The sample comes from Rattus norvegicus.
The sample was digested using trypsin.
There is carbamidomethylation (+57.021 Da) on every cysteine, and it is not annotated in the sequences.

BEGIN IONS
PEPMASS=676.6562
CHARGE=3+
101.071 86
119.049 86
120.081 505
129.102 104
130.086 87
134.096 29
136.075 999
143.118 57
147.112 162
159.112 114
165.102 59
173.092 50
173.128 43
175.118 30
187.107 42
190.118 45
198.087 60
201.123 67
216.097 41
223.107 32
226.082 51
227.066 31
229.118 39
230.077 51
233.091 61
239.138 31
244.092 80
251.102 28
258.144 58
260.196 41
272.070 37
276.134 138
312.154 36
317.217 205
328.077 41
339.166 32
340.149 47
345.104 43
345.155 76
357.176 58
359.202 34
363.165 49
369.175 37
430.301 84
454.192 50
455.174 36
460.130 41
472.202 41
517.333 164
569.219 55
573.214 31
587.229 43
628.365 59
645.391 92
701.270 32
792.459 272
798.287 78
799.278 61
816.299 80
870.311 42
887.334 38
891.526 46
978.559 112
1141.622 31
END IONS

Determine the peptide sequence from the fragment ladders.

Taking the precursor at m/z 676.6562 with its charge of 3+, we get a neutral mass of 2026.947 Da.

y ladder (C-terminus first), start = water + proton (19.018):
y1 147.112: +128.094 = K
y2 260.196: +113.084 = L/I
y3 317.217: +57.021 = G
y4 430.301: +113.084 = L/I
y5 517.333: +87.032 = S
y6 645.391: +128.058 = Q
y7 792.459: +147.068 = F
y8 891.526: +99.067 = V
y9 978.559: +87.033 = S
y10 1141.622: +163.063 = Y
Intact peptide (MH+) less the final y ion: 886.33 = an open gap

b ions, from the N-terminus, starting at a proton (1.007):
b2 244.092: +243.085 = tentatively D + Q, or E + N, or G + W, order unknown
b3 357.176: +113.084 = L/I
b4 472.202: +115.026 = possibly D
b5 587.229: +115.027 = D
b6 701.270: +114.041 = N
b7 816.299: +115.029 = D
b8 887.334: +71.035 = A

From these steps alone: {243.085}L{115.026}DNDAYSVFQSLGLK. Each L may be isoleucine.

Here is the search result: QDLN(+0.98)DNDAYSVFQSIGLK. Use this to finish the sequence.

The gap of 243.085 is QD, calculated 243.086.
The gap of 115.026 is N(+0.98), calculated 115.027.
Whole peptide: calculated 2026.948 Da, measured 2026.947.

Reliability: 98%
Labelled peaks: imm. Y at 136.075, imm. F at 120.081, y7+ at 792.459, y3+ at 317.217, y5+ at 517.333, y1+ at 147.112, int. FQ at 276.134, y3++ at 159.112, y9+ at 978.559, y1-H2O+ at 129.102, y6+ at 645.391, y1-NH3+ at 130.086, a1+ at 101.071, y4+ at 430.301, b7+ at 816.299, b2+ at 244.092, b7-H2O+ at 798.287, int. FQS-H2O at 345.155, int. SI at 201.123, b7-NH3+ at 799.278, int. YS-H2O at 233.091, y6-NH3+ at 628.365, int. SIG at 258.144, b3+ at 357.176, b5-H2O+ at 569.219, int. DN at 230.077, b2-H2O+ at 226.082, b4-H2O+ at 454.192, int. FQS at 363.165, b3-NH3+ at 340.149, y8+ at 891.526, int. SI-CO at 173.128, b5+ at 587.229, int. N(+0.98)DN at 345.104, b8-NH3+ at 870.311, int. SV at 187.107, int. N(+0.98)DND at 460.130, y2+ at 260.196, b4+ at 472.202, a2+ at 216.097, int. DL at 229.118, b8+ at 887.334, b4-NH3+ at 455.174, b6+ at 701.270, b3-H2O+ at 339.166, int. YS-CO at 223.107, y10+ at 1141.622, b2-NH3+ at 227.066, int. YS at 251.102